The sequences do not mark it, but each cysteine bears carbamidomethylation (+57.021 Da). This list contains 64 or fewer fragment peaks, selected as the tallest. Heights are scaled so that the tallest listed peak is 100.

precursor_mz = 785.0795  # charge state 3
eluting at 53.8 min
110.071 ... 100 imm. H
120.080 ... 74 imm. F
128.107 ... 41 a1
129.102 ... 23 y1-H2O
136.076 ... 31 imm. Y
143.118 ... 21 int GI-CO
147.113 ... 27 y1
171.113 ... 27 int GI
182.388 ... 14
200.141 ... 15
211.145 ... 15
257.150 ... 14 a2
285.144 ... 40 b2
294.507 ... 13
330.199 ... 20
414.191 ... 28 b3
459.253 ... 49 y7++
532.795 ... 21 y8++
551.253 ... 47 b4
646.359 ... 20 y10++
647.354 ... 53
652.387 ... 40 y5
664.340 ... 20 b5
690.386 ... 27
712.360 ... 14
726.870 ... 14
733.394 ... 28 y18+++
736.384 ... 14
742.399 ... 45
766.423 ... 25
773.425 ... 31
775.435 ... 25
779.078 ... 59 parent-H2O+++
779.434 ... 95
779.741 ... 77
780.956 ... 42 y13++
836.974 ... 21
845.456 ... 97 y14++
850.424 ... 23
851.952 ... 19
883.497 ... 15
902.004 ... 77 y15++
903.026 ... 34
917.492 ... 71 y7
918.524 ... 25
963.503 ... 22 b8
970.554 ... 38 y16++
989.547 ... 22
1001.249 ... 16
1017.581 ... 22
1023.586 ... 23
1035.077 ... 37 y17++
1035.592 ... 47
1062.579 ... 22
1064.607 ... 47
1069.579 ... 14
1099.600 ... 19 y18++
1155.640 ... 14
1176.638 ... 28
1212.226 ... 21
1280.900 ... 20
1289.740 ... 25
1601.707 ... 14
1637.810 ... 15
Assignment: [Acetyl]-LEEHLEGIVNIFHQYSVRK [firm, 99%]
Modified residues: acetylation on the N-terminus
Share of listed intensity explained: 53%
Bonds covered: 12 of 18
Source protein: Protein S100-A12 (S100A12, P80511)
Location: 4-22
Observed mass: 2352.217 Da
Residues the ladder does not order: G7-I8, N10-I11, H13-Q14, Y15-R18

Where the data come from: The sample was sourced from Homo sapiens. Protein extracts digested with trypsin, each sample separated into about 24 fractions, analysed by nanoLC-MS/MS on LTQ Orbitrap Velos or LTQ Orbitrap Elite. Digested with trypsin. Fragmentation method: HCD.